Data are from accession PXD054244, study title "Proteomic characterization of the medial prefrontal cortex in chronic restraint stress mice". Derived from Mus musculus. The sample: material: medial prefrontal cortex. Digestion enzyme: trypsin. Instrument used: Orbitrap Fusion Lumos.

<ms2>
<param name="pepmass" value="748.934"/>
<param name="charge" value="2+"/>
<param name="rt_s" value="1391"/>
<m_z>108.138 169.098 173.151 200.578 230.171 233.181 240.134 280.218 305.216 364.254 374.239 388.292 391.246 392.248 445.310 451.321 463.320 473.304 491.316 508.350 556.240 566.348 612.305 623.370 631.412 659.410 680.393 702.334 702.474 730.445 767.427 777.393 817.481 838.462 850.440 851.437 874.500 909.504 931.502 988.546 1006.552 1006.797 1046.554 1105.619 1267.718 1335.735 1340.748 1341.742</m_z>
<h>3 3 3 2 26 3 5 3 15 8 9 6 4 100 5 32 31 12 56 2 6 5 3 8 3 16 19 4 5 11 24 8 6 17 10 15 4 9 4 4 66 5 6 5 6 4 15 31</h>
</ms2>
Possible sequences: {"(tmtpro)-SVPAASGGDK(tmtpro)": "secure, 99%"}
Mods: a TMTpro tag on the N-terminus and a TMTpro tag on K10
Calculated mass: 1495.8492 Da
Share of listed intensity explained: 72%
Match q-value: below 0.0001
Protein: Neurabin-2 (Ppp1r9b, Q6R891)
Stretches of unproven order: none
Annotated peaks: 169.098 is int PA, 240.134 is int PAA, 305.216 is intact tag, 364.254 is a1, 392.248 is b1, 451.321 is y1, 463.320 is a2, 473.304 is b2-H2O, 491.316 is b2, 566.348 is y2, 623.370 is y3, 631.412 is a4, 659.410 is b4, 680.393 is y4, 730.445 is b5, 767.427 is y5, 817.481 is b6, 838.462 is y6, 874.500 is b7, 909.504 is y7, 988.546 is y8-H2O, 1006.552 is y8, 1046.554 is b9, 1105.619 is y9